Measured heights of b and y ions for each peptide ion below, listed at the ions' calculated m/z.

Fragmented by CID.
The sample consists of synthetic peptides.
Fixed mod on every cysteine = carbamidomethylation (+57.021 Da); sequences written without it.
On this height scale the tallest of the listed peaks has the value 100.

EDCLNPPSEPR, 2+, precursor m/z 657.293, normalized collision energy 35
BEGIN PEAKS
(682.352 100%) y6;
(632.234 41%) b5;
(796.395 13%) y7;
(272.172 8%) y2;
(1042.415 5%) b9;
(585.299 5%) y5;
(518.192 5%) b4;
(405.107 3%) b3;
(535.258 2%) y9++;
(909.479 2%) y8;
(401.214 2%) y3;
(729.287 1%) b6;
(913.372 1%) b8;
(341.680 1%) y6++;
(488.246 1%) y4;
(1184.536 1%) y10;
(1069.510 1%) y9;
(592.772 1%) y10++;
(455.243 1%) y8++;
(826.340 1%) b7;
(1139.467 1%) b10;
(398.701 1%) y7++;
(245.077 1%) b2;
(293.153 1%) y5++
END PEAKS

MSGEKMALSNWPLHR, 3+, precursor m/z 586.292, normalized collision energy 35
BEGIN PEAKS
(522.315 100%) y4;
(813.414 36%) y14++;
(769.898 24%) y13++;
(1049.475 17%) b10;
(405.144 15%) b4;
(708.394 14%) y5;
(261.661 11%) y4++;
(618.281 11%) b11++;
(425.262 9%) y3;
(848.400 9%) b8;
(354.701 7%) y5++;
(455.238 6%) y7++;
(791.879 6%) b14++;
(1235.555 5%) b11;
(935.432 5%) b9;
(735.316 5%) b7;
(312.178 5%) y2;
(822.437 5%) y6;
(612.819 4%) y10++;
(525.241 4%) b10++;
(411.722 4%) y6++;
(219.080 3%) b2;
(909.469 3%) y7;
(175.119 3%) y1;
(511.780 3%) y8++;
(533.239 2%) b5;
(741.388 2%) y12++;
(547.299 2%) y9++;
(468.220 2%) b9++;
(666.807 1%) b12++;
(723.349 1%) b13++;
(213.135 1%) y3++;
(664.279 1%) b6;
(1022.553 1%) y8;
(368.162 1%) b7++;
(332.643 1%) b6++;
(276.101 1%) b3;
(267.123 1%) b5++;
(1093.590 1%) y9;
(1445.692 1%) b13;
(1224.631 1%) y10
END PEAKS

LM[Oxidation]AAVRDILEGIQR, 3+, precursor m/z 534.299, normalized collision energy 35
BEGIN PEAKS
(670.886 100%) y12++;
(744.404 15%) y13++;
(635.367 15%) y11++;
(602.326 13%) y5;
(473.283 13%) y4;
(715.410 8%) y6;
(599.849 8%) y10++;
(500.286 6%) b9++;
(261.127 6%) b2;
(443.744 5%) b8++;
(564.808 5%) b10++;
(387.202 5%) b7++;
(550.315 4%) y9++;
(886.482 4%) b8;
(332.164 3%) b3;
(502.269 2%) b5;
(773.397 2%) b7;
(358.208 2%) y6++;
(593.318 2%) b11++;
(416.262 2%) y3;
(303.178 2%) y2;
(403.201 2%) b4;
(175.119 1%) y1;
(999.566 1%) b9;
(658.370 1%) b6;
(649.860 1%) b12++;
(713.890 1%) b13++;
(472.264 1%) y8++;
(329.689 1%) b6++;
(828.494 1%) y7;
(301.666 1%) y5++;
(943.521 1%) y8;
(1185.630 1%) b11;
(237.145 1%) y4++;
(1128.608 1%) b10;
(208.634 1%) y3++;
(1298.714 1%) b12;
(152.092 1%) y2++;
(1099.622 1%) y9
END PEAKS

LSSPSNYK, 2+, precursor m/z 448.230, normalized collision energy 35
BEGIN PEAKS
(695.336 100%) y6;
(608.304 44%) y5;
(201.123 29%) b2;
(348.172 26%) y6++;
(782.368 15%) y7;
(288.155 3%) b3;
(304.656 2%) y5++;
(511.251 2%) y4;
(310.176 1%) y2;
(424.219 1%) y3;
(749.346 1%) b7;
(391.688 1%) y7++;
(147.113 1%) y1;
(586.283 1%) b6;
(385.208 1%) b4;
(472.240 1%) b5;
(256.129 1%) y4++
END PEAKS

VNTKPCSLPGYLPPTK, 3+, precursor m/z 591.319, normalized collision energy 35
BEGIN PEAKS
(436.747 100%) y8++;
(872.488 48%) y8;
(900.461 42%) b8;
(442.266 40%) y4;
(779.919 23%) y14++;
(665.845 18%) b12++;
(450.734 17%) b8++;
(787.377 13%) b7;
(555.350 10%) y5;
(775.435 7%) y7;
(443.261 7%) b4;
(527.771 5%) b10++;
(665.347 5%) y12++;
(499.260 4%) b9++;
(836.940 4%) y15++;
(718.413 4%) y6;
(729.395 4%) y13++;
(609.303 3%) b11++;
(345.213 2%) y3;
(394.192 2%) b7++;
(214.119 2%) b2;
(762.898 2%) b14++;
(493.289 2%) y9++;
(813.421 2%) b15++;
(536.805 2%) y10++;
(700.345 2%) b6;
(315.166 2%) b3;
(714.371 1%) b13++;
(278.179 1%) y5++;
(388.221 1%) y7++;
(248.160 1%) y2;
(350.676 1%) b6++;
(997.514 1%) b9;
(985.572 1%) y9;
(1330.682 1%) b12;
(221.637 1%) y4++;
(1329.687 1%) y12;
(173.110 1%) y3++;
(222.134 1%) b4++;
(1054.535 1%) b10;
(1232.634 1%) y11
END PEAKS

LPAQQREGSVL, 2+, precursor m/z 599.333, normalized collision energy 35
BEGIN PEAKS
(542.791 100%) y10++;
(533.786 28%) b10++;
(987.522 19%) y9;
(484.251 14%) b9++;
(788.426 13%) y7;
(916.485 11%) y8;
(660.367 10%) y6;
(967.496 8%) b9;
(694.399 4%) b6;
(410.240 4%) b4;
(823.442 4%) b7;
(1084.575 4%) y10;
(211.144 3%) b2;
(231.170 3%) y2;
(538.298 3%) b5;
(494.265 3%) y9++;
(880.464 3%) b8;
(282.181 2%) b3;
(1066.564 2%) b10;
(440.735 2%) b8++;
(504.266 2%) y5;
(458.746 1%) y8++;
(375.224 1%) y4;
(412.225 1%) b7++;
(318.202 1%) y3;
(347.703 1%) b6++;
(394.717 1%) y7++;
(330.687 1%) y6++
END PEAKS

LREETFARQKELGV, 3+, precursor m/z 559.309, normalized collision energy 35
BEGIN PEAKS
(751.410 100%) b12++;
(630.346 75%) b10++;
(574.825 73%) y10++;
(779.920 55%) b13++;
(694.868 55%) b11++;
(528.278 37%) b4;
(502.270 36%) b8++;
(703.867 24%) y12++;
(424.219 22%) b7++;
(629.325 19%) b5;
(545.329 17%) y5;
(639.346 16%) y11++;
(566.299 14%) b9++;
(524.301 13%) y9++;
(399.235 13%) b3;
(415.248 9%) y7++;
(175.108 9%) y2;
(315.166 9%) b5++;
(288.192 9%) y3;
(776.394 8%) b6;
(450.767 7%) y8++;
(900.526 6%) y8;
(417.234 5%) y4;
(673.388 5%) y6;
(270.192 5%) b2;
(847.431 4%) b7;
(781.918 4%) y13++;
(200.121 2%) b3++;
(1003.532 2%) b8;
(337.198 2%) y6++;
(829.489 2%) y7;
(1047.595 1%) y9;
(273.168 1%) y5++;
(1148.642 1%) y10;
(1131.591 1%) b9
END PEAKS

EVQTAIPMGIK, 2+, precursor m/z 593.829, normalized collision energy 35
BEGIN PEAKS
(545.312 100%) y5;
(658.396 56%) y6;
(479.773 25%) y9++;
(830.480 20%) y8;
(642.346 19%) b6;
(529.262 15%) b5;
(529.307 15%) y10++;
(729.433 15%) y7;
(958.539 7%) y9;
(357.177 4%) b3;
(1040.544 3%) b10;
(458.225 3%) b4;
(317.218 2%) y3;
(229.118 2%) b2;
(870.439 1%) b8;
(1057.607 1%) y10;
(927.460 1%) b9;
(448.259 1%) y4;
(260.197 1%) y2;
(415.744 1%) y8++;
(739.398 1%) b7;
(273.159 1%) y5++
END PEAKS

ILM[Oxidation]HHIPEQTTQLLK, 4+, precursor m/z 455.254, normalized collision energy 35
BEGIN PEAKS
(439.892 100%) b11+++;
(501.340 53%) y4;
(520.273 35%) b13+++;
(602.387 29%) y5;
(557.968 28%) b14+++;
(558.287 28%) b9++;
(373.281 28%) y3;
(374.211 17%) b3;
(381.210 16%) b6++;
(372.527 11%) b9+++;
(227.175 8%) b2;
(494.258 7%) b8++;
(511.270 7%) b4;
(608.811 7%) b10++;
(703.435 7%) y6;
(260.197 7%) y2;
(723.364 6%) b12++;
(482.268 6%) y12+++;
(482.578 6%) b12+++;
(301.697 5%) y5++;
(147.113 5%) y1;
(251.173 4%) y4++;
(529.298 4%) y9++;
(779.906 4%) b13++;
(352.221 4%) y6++;
(429.736 4%) b7++;
(648.329 3%) b5;
(531.280 3%) y13+++;
(654.370 3%) y11++;
(659.335 3%) b11++;
(416.250 2%) y7++;
(761.413 2%) b6;
(256.138 2%) b4++;
(187.144 1%) y3++;
(796.417 1%) y13++;
(254.476 1%) b6+++;
(1057.589 1%) y9;
(836.448 1%) b14++;
(858.465 1%) b7;
(831.493 1%) y7;
(1170.673 1%) y10;
(960.536 1%) y8
END PEAKS